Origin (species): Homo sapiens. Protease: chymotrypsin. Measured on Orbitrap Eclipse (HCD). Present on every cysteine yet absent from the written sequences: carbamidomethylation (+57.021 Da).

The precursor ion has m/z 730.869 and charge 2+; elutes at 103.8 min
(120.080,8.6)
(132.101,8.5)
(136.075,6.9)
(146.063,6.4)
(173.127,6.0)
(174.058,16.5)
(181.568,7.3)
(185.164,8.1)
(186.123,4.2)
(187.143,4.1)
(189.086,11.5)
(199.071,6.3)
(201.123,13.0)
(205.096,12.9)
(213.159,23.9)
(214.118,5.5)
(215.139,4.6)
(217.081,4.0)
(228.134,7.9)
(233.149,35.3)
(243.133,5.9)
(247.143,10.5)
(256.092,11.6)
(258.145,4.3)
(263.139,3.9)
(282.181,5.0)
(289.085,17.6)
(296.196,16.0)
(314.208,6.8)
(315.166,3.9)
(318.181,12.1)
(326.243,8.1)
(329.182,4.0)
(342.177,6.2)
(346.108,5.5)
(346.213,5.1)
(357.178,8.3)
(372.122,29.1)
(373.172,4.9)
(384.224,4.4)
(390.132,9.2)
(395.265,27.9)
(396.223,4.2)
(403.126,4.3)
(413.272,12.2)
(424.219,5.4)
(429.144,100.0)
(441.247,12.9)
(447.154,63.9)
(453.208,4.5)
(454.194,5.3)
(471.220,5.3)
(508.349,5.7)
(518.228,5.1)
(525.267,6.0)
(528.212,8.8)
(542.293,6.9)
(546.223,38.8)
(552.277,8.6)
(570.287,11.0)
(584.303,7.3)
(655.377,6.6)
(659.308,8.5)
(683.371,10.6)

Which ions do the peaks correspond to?
y1 (132.101) | y2 (233.149) | b1 (174.058) | b2 (289.085) | b3 (390.132) | b4 (447.154) | b5 (546.223) | b6 (659.308) | y2-H2O (215.139) | y3-H2O (314.208) | y7-H2O (655.377) | b3-H2O (372.122) | b4-H2O (429.144) | b5-H2O (528.212) | a1 (146.063) | a5 (518.228) | internal VT-CO (173.127) | internal VI-CO (185.164) | internal NV-CO (186.123) | internal DT-CO (189.086) | internal DT-H2O (199.071) | internal VT (201.123) | internal VI (213.159) | internal NV (214.118) | internal DT (217.081) | internal LN (228.134) | internal IE (243.133) | internal TGV (258.145) | internal NVT (315.166) | internal GGLN (342.177) | internal IEGG (357.178) | internal DTGV (373.172) | internal GLNV (384.224)

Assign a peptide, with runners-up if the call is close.
[+42.0106]-MDTGVIEGGLNVTL
Conf.: confident, 99%

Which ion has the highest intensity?
The ion b4-H2O accounts for m/z 429.144: the first 4 residues (MDTG), charge 1+ after loss of water.

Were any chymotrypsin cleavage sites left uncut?
Cleavage did not occur after L10; the total is 1.

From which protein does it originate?
Poly(rC)-binding protein 2 (PCBP2, Q15366), residues 1 to 14.

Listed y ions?
y1 and y2.